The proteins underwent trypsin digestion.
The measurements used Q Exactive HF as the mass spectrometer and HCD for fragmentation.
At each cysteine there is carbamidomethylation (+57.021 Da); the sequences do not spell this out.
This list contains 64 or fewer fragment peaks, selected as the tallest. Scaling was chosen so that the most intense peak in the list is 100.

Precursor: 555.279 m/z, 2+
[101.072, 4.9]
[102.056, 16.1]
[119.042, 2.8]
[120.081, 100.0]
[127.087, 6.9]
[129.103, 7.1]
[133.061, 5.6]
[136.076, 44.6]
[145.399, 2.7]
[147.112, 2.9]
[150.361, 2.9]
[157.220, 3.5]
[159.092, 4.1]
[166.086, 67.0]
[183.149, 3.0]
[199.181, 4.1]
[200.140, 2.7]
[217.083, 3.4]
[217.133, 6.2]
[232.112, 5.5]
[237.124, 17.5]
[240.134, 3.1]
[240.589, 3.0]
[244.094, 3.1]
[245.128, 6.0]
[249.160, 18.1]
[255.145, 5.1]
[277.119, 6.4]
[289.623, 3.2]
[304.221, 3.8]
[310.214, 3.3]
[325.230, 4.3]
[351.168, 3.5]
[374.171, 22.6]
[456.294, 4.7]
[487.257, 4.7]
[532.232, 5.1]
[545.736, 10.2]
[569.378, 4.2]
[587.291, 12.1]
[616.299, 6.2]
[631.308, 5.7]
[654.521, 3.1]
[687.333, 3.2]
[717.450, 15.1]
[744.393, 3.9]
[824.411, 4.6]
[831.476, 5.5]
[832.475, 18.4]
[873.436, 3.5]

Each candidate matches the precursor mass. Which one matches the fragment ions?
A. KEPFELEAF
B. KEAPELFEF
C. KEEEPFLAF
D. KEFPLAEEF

Answer: A, KEPFELEAF.

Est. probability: 98%
Fragment assignments:
* 166.086 = y1
* 237.124 = y2
* 631.308 = b5
* 744.393 = b6
* 873.436 = b7
* 240.134 = b2-H2O
* 374.171 = internal EPF
* 487.257 = internal PFEL
* 616.299 = internal PFELE
* 687.333 = internal PFELEA
* 102.056 = imm(E)
* 120.081 = imm(F)